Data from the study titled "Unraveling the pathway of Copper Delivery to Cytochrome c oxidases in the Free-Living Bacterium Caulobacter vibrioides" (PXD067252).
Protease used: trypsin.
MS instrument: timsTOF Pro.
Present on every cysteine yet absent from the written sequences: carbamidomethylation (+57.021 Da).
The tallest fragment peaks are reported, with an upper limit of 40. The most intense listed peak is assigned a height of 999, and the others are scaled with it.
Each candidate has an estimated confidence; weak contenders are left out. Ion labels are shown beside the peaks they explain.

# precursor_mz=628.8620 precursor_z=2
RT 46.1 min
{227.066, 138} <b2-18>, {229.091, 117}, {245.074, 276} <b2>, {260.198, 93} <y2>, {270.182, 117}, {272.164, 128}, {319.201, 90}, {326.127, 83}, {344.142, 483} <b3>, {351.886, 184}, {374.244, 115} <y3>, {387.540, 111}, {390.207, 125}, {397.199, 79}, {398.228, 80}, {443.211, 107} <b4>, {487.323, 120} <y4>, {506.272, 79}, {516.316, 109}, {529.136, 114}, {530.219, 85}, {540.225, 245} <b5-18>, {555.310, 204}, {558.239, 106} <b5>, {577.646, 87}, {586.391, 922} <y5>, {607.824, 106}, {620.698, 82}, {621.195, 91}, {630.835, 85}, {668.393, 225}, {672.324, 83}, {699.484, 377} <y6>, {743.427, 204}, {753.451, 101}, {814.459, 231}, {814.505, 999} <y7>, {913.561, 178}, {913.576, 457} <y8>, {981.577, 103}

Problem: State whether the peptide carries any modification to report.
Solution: No, none.

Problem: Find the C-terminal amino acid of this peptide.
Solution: K, lysine.

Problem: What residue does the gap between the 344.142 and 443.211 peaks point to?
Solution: Here the gap is 99.069, a match for valine (V) with its residue mass of 99.068.

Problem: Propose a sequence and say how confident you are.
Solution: EDVVDIVLNIK
Confidence in the match: very high, 99%

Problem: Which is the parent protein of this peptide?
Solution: DNA-directed RNA polymerase subunit alpha (rpoA, B8H4F8), residues 79 to 89.

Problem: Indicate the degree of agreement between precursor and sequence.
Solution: The m/z calculates to 628.8585, so the error is +5.6 ppm.

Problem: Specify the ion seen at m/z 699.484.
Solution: The peak at m/z 699.484 is assigned to y6, which represents the last 6 residues (IVLNIK), charge 1+.

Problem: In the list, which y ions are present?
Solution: y2, y3, y4, y5, y6, y7 and y8.